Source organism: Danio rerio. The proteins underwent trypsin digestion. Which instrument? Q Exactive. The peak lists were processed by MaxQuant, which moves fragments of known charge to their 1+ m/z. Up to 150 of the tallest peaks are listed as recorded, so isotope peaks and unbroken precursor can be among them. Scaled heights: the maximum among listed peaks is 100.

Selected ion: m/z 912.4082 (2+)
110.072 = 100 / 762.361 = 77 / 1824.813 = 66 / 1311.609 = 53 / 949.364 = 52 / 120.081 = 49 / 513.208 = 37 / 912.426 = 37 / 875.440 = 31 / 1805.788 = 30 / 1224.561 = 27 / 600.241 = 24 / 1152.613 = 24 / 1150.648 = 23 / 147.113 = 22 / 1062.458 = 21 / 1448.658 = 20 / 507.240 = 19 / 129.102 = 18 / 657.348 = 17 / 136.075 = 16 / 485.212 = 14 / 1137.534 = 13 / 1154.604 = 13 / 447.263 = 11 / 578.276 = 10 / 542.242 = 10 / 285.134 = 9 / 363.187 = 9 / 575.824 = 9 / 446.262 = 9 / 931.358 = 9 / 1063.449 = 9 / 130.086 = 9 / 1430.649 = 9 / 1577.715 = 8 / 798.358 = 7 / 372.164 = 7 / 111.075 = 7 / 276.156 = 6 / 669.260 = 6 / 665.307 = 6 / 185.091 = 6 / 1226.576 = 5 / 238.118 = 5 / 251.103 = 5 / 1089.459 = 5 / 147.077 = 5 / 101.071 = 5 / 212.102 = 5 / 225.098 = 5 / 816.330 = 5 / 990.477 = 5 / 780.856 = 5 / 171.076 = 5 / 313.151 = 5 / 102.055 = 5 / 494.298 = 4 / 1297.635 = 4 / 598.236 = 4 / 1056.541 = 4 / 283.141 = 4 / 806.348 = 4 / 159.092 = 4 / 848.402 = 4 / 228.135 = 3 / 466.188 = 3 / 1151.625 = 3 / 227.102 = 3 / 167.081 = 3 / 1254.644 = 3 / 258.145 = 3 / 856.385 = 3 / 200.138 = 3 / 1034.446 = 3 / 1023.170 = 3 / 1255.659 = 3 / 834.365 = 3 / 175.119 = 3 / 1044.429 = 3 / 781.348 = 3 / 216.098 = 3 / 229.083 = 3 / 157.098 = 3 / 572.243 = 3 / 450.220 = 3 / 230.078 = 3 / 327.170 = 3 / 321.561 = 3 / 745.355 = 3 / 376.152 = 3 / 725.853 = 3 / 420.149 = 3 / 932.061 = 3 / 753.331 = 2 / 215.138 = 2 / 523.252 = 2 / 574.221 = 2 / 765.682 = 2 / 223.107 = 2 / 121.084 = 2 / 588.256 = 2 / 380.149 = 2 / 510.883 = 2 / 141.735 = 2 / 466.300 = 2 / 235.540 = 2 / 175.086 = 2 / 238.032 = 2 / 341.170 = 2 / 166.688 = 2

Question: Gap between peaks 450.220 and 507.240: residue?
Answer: Subtraction gives 57.020, which matches the residue mass of glycine (G) (57.021).

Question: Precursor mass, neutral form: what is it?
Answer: Subtract 1.00728 from the m/z and multiply the result by 2: 1822.802 Da.

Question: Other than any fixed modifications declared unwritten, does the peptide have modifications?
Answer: Yes. Modification(s): acetylation on the N-terminus.

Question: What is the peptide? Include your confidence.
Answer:
1. [+42.0106]-ADFHSSFDLPSAGSSEK | high, 99%

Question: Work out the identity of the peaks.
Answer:
H immonium	110.072
y8	762.361
y13	1311.609
b8	949.364
F immonium	120.081
b4	513.208
y9	875.440
y12	1224.561
b5	600.241
y1	147.113
b9	1062.458
y14	1448.658
y5	507.240
y1-H2O	129.102
a4	485.212
y11	1137.534
y6	578.276
FH internal	285.134
y3	363.187
b8-H2O	931.358
y1-NH3	130.086
y14-H2O	1430.649
y15-H2O	1577.715
y15++	798.358
FHS internal	372.164
H immonium iso1	111.075
y2	276.156
b6-H2O	669.260
y7	665.307
PS internal	185.091
HS internal	225.098
b7-H2O	816.330
y10	990.477
PSAG internal	313.151
E immonium	102.055
b8-H2O++	466.188
PS-H2O internal	167.081
y2-H2O	258.145
b9-H2O	1044.429
SAG internal	216.098
b2	229.083
PS-CO internal	157.098
a5	572.243
y4	450.220
b3	376.152
F immonium iso1	121.084

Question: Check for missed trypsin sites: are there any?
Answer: No.